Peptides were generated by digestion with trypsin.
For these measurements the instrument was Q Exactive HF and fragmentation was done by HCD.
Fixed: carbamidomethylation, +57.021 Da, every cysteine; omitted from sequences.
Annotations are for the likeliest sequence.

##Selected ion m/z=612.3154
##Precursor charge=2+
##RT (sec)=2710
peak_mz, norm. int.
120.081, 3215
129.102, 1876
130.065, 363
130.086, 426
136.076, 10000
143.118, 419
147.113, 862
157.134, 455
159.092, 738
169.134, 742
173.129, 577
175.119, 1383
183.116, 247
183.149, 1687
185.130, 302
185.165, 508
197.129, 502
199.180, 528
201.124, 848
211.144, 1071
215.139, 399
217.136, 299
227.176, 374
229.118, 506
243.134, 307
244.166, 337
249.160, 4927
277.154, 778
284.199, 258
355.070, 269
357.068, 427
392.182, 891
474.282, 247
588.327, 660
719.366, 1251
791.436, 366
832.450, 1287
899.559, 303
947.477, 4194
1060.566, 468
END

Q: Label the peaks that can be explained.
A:
136.076	Y immonium
159.092	W immonium
175.119	y_1
201.124	int ID-CO
229.118	int ID
249.160	a_2
277.154	b_2
392.182	b_3
474.282	y_3
588.327	y_4
719.366	y_5
832.450	y_6
947.477	y_7
1060.566	y_8

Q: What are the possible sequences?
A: YIDLMNWIR (confidence 0.99)

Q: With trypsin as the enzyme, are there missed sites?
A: No site was missed.

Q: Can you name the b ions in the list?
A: b2 and b3.